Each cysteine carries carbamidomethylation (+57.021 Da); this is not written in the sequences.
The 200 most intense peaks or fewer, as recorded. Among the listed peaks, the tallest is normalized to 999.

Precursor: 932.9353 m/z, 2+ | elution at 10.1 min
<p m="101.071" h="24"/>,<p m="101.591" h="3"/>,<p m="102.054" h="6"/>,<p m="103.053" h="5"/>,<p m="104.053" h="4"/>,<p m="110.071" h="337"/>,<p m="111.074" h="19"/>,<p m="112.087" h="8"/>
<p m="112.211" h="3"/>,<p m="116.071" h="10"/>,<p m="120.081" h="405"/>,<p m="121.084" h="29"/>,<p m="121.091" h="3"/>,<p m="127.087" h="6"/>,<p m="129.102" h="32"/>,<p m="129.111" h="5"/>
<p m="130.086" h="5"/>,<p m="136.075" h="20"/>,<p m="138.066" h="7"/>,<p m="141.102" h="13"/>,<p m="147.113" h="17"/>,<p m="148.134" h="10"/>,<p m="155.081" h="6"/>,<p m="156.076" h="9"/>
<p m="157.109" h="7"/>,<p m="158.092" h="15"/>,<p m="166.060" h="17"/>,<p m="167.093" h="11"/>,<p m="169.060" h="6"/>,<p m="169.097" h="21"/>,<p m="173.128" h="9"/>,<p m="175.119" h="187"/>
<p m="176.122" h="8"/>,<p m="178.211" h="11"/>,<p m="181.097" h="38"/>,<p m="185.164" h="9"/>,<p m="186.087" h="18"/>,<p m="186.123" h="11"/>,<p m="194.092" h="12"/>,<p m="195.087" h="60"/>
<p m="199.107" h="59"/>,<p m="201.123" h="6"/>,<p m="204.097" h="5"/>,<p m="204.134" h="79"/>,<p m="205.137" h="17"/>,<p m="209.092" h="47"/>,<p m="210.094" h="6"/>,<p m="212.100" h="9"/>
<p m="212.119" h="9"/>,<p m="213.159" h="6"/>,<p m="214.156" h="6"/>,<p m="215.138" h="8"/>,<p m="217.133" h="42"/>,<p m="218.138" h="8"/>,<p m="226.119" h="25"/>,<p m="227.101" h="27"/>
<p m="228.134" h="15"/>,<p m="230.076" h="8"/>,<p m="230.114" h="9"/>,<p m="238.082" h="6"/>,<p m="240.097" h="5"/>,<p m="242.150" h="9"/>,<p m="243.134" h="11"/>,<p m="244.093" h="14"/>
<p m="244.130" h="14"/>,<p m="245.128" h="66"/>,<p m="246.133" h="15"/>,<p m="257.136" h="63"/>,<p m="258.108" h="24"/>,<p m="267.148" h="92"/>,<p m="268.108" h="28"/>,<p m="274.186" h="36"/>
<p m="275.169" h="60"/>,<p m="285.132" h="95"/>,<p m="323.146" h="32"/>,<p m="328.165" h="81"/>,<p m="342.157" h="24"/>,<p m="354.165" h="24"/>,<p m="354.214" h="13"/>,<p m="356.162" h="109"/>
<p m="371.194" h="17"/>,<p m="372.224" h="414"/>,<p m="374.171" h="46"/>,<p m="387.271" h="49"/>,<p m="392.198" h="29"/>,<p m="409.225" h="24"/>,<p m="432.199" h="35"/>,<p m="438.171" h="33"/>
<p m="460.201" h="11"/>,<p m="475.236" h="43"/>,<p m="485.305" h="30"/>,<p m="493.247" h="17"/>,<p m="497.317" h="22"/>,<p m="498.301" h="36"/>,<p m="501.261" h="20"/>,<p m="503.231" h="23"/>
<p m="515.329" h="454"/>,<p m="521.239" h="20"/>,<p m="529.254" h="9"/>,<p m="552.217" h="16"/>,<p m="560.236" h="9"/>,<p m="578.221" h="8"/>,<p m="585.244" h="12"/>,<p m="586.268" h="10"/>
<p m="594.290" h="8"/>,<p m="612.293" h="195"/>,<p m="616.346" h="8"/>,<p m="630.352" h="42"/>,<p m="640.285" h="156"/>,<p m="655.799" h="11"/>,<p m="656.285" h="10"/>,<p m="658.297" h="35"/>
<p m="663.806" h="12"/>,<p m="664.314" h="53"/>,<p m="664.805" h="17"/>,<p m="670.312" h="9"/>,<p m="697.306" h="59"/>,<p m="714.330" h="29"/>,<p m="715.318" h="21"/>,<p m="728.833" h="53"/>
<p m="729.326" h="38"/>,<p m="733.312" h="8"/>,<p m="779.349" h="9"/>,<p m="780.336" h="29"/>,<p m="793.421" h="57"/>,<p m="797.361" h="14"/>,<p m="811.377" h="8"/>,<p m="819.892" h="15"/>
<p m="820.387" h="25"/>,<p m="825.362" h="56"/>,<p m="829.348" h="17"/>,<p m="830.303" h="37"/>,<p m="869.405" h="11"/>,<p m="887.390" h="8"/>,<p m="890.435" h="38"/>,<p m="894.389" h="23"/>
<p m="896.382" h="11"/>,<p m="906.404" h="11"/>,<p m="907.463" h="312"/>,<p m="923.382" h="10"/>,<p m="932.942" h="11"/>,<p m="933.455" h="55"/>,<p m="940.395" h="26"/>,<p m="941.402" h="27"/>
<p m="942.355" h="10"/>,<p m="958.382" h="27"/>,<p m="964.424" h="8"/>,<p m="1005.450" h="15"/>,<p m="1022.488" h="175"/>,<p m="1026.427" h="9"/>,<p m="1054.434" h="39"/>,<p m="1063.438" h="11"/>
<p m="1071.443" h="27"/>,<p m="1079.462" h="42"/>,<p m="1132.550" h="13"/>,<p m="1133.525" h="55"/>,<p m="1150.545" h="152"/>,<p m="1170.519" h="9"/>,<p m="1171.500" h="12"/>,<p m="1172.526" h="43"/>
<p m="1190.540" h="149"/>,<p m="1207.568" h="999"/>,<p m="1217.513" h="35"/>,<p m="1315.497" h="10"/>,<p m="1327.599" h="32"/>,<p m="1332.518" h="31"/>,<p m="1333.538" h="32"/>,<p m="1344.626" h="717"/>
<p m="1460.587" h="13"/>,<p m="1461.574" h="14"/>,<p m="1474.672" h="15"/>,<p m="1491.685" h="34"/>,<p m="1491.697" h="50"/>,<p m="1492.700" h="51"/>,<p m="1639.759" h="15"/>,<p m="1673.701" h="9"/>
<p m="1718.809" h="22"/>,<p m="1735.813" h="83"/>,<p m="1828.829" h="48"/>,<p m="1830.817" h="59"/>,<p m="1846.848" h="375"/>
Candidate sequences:
1. EPFFHGQDNYDQLVR	0.99
Mods: none
Calculated mass: 1863.8540 Da
Explained intensity: 67%
Neutral mass: 1863.856 Da
What each peak is: immonium Q = 101.071, a1 = 102.054, immonium H = 110.071, immonium H 13C = 111.074, immonium R-NH3 = 112.087, immonium F = 120.081, immonium F 13C = 121.084, immonium Y = 136.075, y1-H2O = 157.109, y1-NH3 = 158.092, HG-CO internal = 167.093, y1 = 175.119, y1 13C = 176.122, LV-CO internal = 185.164, GQ internal = 186.087, HG internal = 195.087, a2 = 199.107, b2-H2O = 209.092, b2-H2O 13C = 210.094, LV internal = 213.159, QL-CO internal = 214.156, PF-CO internal = 217.133, PF-CO internal 13C = 218.138, b2 = 227.101, DN internal = 230.076, QL internal = 242.150, QD internal = 244.093, PF internal = 245.128, PF internal 13C = 246.133, y2 = 274.186, FH internal = 285.132, HGQ internal = 323.146, FHG internal = 342.157, b3-H2O = 356.162, b3 = 374.171, y3 = 387.271, PFF internal = 392.198, FFH internal = 432.199, HGQD internal = 438.171, a4 = 493.247, y4-H2O = 497.317, y4-NH3 = 498.301, b4-H2O = 503.231, y4 = 515.329, b4 = 521.239, PFFH internal = 529.254, y5 = 630.352, b5-H2O = 640.285, b5 = 658.297, y11-H2O^2+ = 663.806, b6-H2O = 697.306, PFFHGQ internal = 714.330, b6 = 715.318, y6 = 793.421, y13-NH3^2+ = 811.377, y13^2+ = 819.892, y13^2+ 13C = 820.387, b7-H2O = 825.362, y7-NH3 = 890.435, y7 = 907.463, b8-H2O = 940.395, b8-H2O 13C = 941.402, y8 = 1022.488, b9-H2O = 1054.434, y9-NH3 = 1133.525, y9 = 1150.545, y10-NH3 = 1190.540, y10 = 1207.568, y11-NH3 = 1327.599, b11-H2O = 1332.518, y11 = 1344.626, b12-H2O = 1460.587, b12-NH3 = 1461.574, y12-NH3 = 1474.672, y12 = 1491.697, y12 13C = 1492.700, y14 = 1735.813

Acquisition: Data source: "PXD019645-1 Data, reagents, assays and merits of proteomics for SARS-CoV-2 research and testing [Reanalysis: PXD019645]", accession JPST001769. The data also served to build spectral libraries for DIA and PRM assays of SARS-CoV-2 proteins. Proteolytic enzyme: trypsin. MS instrument: Orbitrap Fusion Lumos.